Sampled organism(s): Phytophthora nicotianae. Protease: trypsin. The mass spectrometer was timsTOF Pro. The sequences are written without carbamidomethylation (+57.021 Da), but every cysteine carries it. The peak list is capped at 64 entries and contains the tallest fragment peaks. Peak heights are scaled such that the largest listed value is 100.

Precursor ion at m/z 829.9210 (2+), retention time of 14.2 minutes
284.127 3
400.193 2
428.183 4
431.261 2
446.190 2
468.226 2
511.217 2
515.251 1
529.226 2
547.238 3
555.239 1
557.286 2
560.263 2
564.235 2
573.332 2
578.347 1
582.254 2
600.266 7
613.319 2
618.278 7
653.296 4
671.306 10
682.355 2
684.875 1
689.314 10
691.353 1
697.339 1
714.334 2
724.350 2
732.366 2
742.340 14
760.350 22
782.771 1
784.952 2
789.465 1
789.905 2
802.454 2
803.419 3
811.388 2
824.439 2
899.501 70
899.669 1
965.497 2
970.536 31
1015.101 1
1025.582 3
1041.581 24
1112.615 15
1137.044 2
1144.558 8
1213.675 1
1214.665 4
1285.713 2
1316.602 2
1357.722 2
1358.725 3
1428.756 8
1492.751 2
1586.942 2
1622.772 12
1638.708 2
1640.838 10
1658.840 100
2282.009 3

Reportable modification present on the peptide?
No reportable modification.

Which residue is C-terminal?
Lysine, K.

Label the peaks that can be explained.
284.127: b3-H2O
428.183: b5-H2O
431.261: y5
446.190: b5
529.226: b6-H2O
547.238: b6
573.332: y7
600.266: b7-H2O
618.278: b7
671.306: b8-H2O
689.314: b8
742.340: b9-H2O
760.350: b9
802.454: y10
899.501: y11
970.536: y12
1041.581: y13
1112.615: y14
1213.675: y15
1357.722: y17
1428.756: y18
1658.840: precursor

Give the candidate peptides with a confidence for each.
{"ETAGSTAAAPASAAAAAAAK": "almost certain, 99%"}

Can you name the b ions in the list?
b5, b6, b7, b8 and b9.

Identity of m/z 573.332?
Peak m/z 573.332 -> y7: the last 7 residues (AAAAAAK), charge 1+.